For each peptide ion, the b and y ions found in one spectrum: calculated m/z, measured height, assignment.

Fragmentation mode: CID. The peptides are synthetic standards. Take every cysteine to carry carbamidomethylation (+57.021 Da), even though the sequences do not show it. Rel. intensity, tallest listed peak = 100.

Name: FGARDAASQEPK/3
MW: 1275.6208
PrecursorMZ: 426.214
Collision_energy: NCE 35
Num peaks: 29
147.113 2 y1
187.108 1 y3^2
205.097 4 b2
216.621 2 b4^2
244.166 12 y2
274.135 4 b5^2
276.134 1 b3
294.653 6 y5^2
309.653 7 b6^2
330.172 5 y6^2
345.172 8 b7^2
365.690 4 y7^2
373.208 6 y3
388.688 100 b8^2
432.235 2 b4
452.717 23 b9^2
501.267 12 y4
517.239 10 b10^2
536.773 25 y10^2
547.262 14 b5
565.283 71 y11^2
565.765 39 b11^2
588.299 24 y5
618.299 7 b6
659.336 7 y6
689.337 7 b7
730.373 1 y7
776.369 3 b8
904.427 2 b9

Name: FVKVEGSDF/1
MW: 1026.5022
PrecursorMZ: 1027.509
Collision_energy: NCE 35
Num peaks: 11
375.239 7 b3
425.167 2 y4
474.307 46 b4
554.209 3 y5
603.350 47 b5
653.278 18 y6
660.372 14 b6
747.404 27 b7
781.373 56 y7
862.430 100 b8
880.441 17 y8

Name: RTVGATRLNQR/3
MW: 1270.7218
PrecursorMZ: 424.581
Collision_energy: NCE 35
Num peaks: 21
175.119 16 y1
243.145 1 b5^2
258.156 3 b2
265.656 2 y4^2
293.669 2 b6^2
303.178 7 y2
343.706 3 y5^2
357.224 10 b3
371.720 19 b7^2
394.230 3 y6^2
414.246 15 b4
417.220 16 y3
428.262 4 b8^2
429.749 2 y7^2
458.260 15 y8^2
485.283 58 b5
507.794 27 y9^2
530.305 30 y4
549.312 29 b10^2
558.318 100 y10^2
586.331 7 b6

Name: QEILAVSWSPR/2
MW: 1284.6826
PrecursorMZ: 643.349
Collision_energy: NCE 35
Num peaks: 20
258.108 7 b2
272.172 12 y2
359.204 30 y3
371.193 12 b3
458.256 2 y8^2
484.277 7 b4
514.798 2 y9^2
545.283 16 y4
555.314 10 b5
579.319 2 y10^2
632.315 100 y5
654.382 9 b6
731.383 38 y6
741.414 6 b7
802.421 31 y7
915.505 23 y8
927.493 8 b8
1014.525 10 b9
1028.589 15 y9
1157.631 1 y10

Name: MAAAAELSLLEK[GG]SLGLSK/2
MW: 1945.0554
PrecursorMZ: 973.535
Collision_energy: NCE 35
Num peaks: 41
274.122 2 b3
345.159 5 b4
347.229 10 y3
404.250 47 y4
416.196 7 b5
517.334 27 y5
545.239 17 b6
601.361 1 y10^2
604.366 67 y6
644.877 2 y11^2
658.323 24 b7
671.855 1 b12^2
701.419 4 y12^2
715.371 2 b13^2
745.355 9 b8
765.940 5 y13^2
771.913 7 b14^2
800.424 2 b15^2
801.459 13 y14^2
836.978 14 y15^2
846.504 71 y7
856.966 4 b16^2
858.439 29 b9
872.496 23 y16^2
900.482 14 b17^2
908.015 12 y17^2
975.547 2 y8
1088.631 100 y9
1100.566 26 b11
1201.715 50 y10
1288.747 97 y11
1342.703 25 b12
1401.831 42 y12
1429.736 10 b13
1530.874 25 y13
1542.820 18 b14
1599.841 11 b15
1601.911 14 y14
1672.948 2 y15
1712.925 20 b16
1799.957 4 b17

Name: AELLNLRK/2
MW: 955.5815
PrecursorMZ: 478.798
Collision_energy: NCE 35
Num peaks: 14
147.113 2 y1
201.087 25 b2
303.214 5 y2
314.171 22 b3
322.216 4 y5^2
378.758 100 y6^2
416.298 8 y3
427.255 3 b4
443.279 14 y7^2
530.341 42 y4
541.298 2 b5
643.425 39 y5
756.509 29 y6
810.483 10 b7

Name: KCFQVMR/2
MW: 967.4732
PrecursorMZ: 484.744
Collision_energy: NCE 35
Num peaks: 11
175.119 4 y1
289.133 6 b2
306.159 5 y2
405.228 6 y3
420.696 9 y6^2
436.201 2 b3
533.286 10 y4
663.328 3 b5
680.355 44 y5
794.369 5 b6
840.385 100 y6

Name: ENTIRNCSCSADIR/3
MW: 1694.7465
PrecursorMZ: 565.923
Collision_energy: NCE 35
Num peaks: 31
175.119 4 y1
244.093 4 b2
281.153 4 y5^2
288.203 100 y2
345.140 2 b3
361.169 10 y6^2
364.688 13 b6^2
403.230 20 y3
404.685 6 y7^2
444.703 3 b7^2
458.225 3 b4
474.267 26 y4
484.700 14 y8^2
488.219 8 b8^2
541.721 17 y9^2
561.299 5 y5
611.751 3 b10^2
614.326 2 b5
619.772 92 y10^2
647.269 3 b11^2
676.314 23 y11^2
704.783 54 b12^2
721.330 49 y6
726.838 38 y12^2
728.369 10 b6
761.325 2 b13^2
783.859 2 y13^2
808.362 19 y7
888.399 4 b7
968.392 2 y8
975.431 1 b8

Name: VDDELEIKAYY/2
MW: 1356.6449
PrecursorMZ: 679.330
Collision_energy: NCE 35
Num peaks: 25
215.103 3 b2
329.184 21 y5^2
330.130 13 b3
345.145 19 y2
393.705 2 y6^2
416.182 6 y3
459.172 8 b4
471.743 1 b8^2
507.261 7 b9^2
514.769 6 y8^2
544.277 62 y4
572.256 21 b5
588.793 100 b10^2
629.796 6 y10^2
657.361 46 y5
701.299 14 b6
786.403 34 y6
814.383 36 b7
899.487 15 y7
942.478 10 b8
1013.515 37 b9
1028.530 13 y8
1143.557 9 y9
1176.578 58 b10
1258.584 2 y10

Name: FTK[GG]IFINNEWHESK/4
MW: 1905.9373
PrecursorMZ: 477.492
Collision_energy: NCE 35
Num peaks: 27
234.145 3 y2
249.123 6 b2
302.676 8 b4^2
343.666 5 y5^2
348.490 3 y8^3
363.187 2 y3
376.211 12 b5^2
386.184 16 y9^3
408.188 2 y6^2
432.753 6 b6^2
435.207 33 y10^3
465.209 6 y7^2
491.261 4 b3
500.246 2 y4
515.593 1 b11^3
522.231 92 y8^2
546.795 1 b8^2
553.614 47 y12^3
558.607 2 b12^3
578.773 100 y9^2
587.297 11 y13^3
604.345 14 b4
611.317 2 b9^2
652.307 35 y10^2
686.326 3 y5
708.849 5 y11^2
751.414 11 b5